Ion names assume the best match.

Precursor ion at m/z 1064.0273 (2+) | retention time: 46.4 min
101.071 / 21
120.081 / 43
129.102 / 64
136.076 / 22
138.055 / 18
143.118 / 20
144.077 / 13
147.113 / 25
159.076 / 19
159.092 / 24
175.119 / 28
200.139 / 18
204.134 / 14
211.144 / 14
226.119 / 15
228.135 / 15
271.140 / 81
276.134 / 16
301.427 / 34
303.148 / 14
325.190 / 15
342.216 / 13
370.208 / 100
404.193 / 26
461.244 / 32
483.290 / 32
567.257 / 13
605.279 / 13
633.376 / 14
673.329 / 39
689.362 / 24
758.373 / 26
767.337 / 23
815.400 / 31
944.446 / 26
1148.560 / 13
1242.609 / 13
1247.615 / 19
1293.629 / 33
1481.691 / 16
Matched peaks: 147.113 [y1]; 689.362 [y5]; 1293.629 [y10]; 271.140 [b2]; 370.208 [b3]; 483.290 [b4]; 129.102 [a1]; 342.216 [a3]; 200.139 [LN-CO internal]; 228.135 [LN internal]; 605.279 [PAC[Carbamidomethyl]YL internal]; 136.076 [immonium Y]; 159.092 [immonium W]
Match: [Carbamidomethyl]-VNVLYSTPAC[Carbamidomethyl]YLWELNK
Chance of being right: 40%
Alternative assignments: something unlisted (prob. 60%)
Measured neutral mass: 2126.040 Da

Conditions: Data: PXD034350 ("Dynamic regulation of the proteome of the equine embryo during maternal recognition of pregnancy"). The sample is from Equus caballus. Experimental condition: material: embryo (conceptus). Cleavage enzyme: trypsin. Instrument: Q Exactive HF (fragmentation by HCD).